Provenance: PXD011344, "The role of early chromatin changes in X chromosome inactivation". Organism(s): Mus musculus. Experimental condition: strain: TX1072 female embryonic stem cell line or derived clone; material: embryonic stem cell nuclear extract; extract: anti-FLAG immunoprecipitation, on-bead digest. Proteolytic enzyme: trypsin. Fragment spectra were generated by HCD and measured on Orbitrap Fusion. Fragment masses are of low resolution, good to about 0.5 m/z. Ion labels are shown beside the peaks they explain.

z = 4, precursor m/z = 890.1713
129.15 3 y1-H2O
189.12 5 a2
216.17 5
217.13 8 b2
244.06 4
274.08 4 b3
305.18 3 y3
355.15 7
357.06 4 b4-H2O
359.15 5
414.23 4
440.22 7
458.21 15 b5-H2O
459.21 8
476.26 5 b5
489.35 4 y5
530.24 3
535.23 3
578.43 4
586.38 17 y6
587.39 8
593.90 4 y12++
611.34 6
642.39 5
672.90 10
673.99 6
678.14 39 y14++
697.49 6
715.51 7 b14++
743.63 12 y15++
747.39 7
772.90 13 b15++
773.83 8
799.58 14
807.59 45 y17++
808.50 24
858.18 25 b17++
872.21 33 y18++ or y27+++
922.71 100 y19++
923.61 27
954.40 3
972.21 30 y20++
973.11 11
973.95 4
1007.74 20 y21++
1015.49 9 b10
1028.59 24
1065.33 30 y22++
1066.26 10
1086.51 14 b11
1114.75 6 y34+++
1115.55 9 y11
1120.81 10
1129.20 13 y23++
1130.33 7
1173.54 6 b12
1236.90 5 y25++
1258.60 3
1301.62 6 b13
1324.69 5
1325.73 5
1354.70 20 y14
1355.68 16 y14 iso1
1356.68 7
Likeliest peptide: SEGTTPEKNAASQQDAVTEGAMPAATGKDQPPSTGK (very strong, 99%)
Mods: none
Precursor mass error: -0.7 ppm
Share of listed intensity explained: 67%
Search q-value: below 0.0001
Source protein: Myb-binding protein 1A (Mybbp1a, Q7TPV4)
Species: Mus musculus
Precursor neutral mass: 3556.656 Da
Residues the ladder does not order: S1-E2, P6-A10, T18-E19, G20-A21, P23-A24, T26-Q30, P32-S33, T34-K36